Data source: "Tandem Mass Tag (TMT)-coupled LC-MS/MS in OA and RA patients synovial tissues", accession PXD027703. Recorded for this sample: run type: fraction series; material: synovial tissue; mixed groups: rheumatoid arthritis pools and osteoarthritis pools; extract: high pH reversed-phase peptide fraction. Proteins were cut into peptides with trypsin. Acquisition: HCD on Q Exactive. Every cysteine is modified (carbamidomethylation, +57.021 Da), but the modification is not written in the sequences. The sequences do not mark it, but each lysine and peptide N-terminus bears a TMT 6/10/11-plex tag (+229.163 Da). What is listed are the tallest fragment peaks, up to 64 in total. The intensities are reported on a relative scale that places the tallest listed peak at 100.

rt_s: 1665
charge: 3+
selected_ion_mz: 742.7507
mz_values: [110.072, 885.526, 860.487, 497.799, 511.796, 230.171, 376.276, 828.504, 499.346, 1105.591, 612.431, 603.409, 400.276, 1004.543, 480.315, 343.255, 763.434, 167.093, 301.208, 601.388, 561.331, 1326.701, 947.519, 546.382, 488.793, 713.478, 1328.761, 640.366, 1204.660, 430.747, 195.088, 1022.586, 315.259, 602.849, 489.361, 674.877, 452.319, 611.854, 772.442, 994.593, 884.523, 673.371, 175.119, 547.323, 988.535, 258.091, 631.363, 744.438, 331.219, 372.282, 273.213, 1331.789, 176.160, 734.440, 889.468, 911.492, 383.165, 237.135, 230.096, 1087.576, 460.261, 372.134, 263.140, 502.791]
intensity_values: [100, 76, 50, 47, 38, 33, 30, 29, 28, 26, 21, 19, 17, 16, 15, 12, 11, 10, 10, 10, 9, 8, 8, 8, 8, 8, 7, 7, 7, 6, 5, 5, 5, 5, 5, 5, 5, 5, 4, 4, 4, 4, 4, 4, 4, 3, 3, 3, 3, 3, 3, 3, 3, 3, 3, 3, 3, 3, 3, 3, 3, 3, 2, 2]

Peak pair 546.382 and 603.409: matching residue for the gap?
The spacing of 57.027 matches glycine (G), whose residue mass is 57.021.

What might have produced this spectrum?
* AVVITDGHVTGSPCGGIK, probability 99%

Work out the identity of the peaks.
110.072 immonium H
885.526 b7
860.487 y6
511.796 b8++
230.171 cleaved tag
376.276 y1
828.504 b6
499.346 b3
1105.591 y9
612.431 b4
603.409 y4
400.276 b2
1004.543 y8
763.434 y5
167.093 internal GH-CO
301.208 b1
561.331 b9++
947.519 y7
546.382 y3
713.478 b5
640.366 b11++
1204.660 y10
430.747 y6++
195.088 internal GH
1022.586 b8
602.849 b10-H2O++
489.361 y2
674.877 b12-H2O++
611.854 b10++
994.593 a8
258.091 internal PC
631.363 b11-H2O++
372.282 a2
273.213 a1
237.135 internal HV
230.096 internal PC-CO
1087.576 y9-H2O
372.134 internal PCGG
502.791 b8-H2O++

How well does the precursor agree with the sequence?
Compared with the calculated m/z (742.7487), the error amounts to +2.6 ppm.

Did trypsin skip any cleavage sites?
None present.

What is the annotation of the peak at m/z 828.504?
At m/z 828.504: b6, corresponding to the first 6 residues (AVVITD), charge 1+.

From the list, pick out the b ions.
b1, b2, b3, b4, b5, b6, b7, b8, b9, b10 and b11.